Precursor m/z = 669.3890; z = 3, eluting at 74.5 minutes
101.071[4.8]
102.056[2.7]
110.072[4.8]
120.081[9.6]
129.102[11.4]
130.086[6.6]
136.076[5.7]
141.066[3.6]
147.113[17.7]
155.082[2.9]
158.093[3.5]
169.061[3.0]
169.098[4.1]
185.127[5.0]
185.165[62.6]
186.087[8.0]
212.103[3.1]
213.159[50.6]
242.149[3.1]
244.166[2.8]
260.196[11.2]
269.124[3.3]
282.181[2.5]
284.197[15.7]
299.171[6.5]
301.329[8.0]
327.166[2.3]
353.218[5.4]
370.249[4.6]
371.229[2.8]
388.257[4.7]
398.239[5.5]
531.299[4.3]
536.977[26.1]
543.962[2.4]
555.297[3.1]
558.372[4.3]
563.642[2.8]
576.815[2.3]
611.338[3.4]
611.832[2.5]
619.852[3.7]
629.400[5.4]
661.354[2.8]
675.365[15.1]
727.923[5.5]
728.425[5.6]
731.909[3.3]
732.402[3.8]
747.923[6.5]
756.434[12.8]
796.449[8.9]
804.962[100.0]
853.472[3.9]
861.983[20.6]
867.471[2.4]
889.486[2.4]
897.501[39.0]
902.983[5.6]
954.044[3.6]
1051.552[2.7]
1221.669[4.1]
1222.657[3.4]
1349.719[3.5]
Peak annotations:
y1	147.113
y2	260.196
y3	388.257
y6	629.400
y14^2+	727.923
y15^2+	756.434
y16^2+	804.962
y17^2+	861.983
y18^2+	897.501
y19^2+	954.044
b2	213.159
b3	284.197
b4	398.239
b11	1051.552
y1-18	129.102
y1-17	130.086
y3-17	371.229
y15-17^2+	747.923
y16-17^2+	796.449
y17-17^2+	853.472
a2	185.165
int PG	155.082
int AN-28	158.093
int LA	185.127
int AN	186.087
int NP	212.103
int LQ	242.149
int NPG	269.124
int LAN	299.171
imm. Q	101.071
y14^2+ isotope	728.425
First choice: VLANPGNSQVARVAAGLQIK (near certain)
PTMs: none
Formula: C87H152N28O26
Calculated monoisotopic mass: 2005.1433 Da
Precursor error: +1.0 ppm
Explained intensity: 73%
Bonds covered: 11 of 19
Neutral mass: 2005.145 Da
Residues the ladder does not order: N7-A11, R12-A14, A15-L17

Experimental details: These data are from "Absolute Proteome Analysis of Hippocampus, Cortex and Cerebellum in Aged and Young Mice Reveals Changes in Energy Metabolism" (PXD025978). This sample is of Mus musculus origin. The sample: strain: C57BL/10J; extract: SDS lysate, MED FASP LysC and trypsin digest. Proteolytic enzyme: trypsin. These are HCD spectra acquired on Q Exactive HF.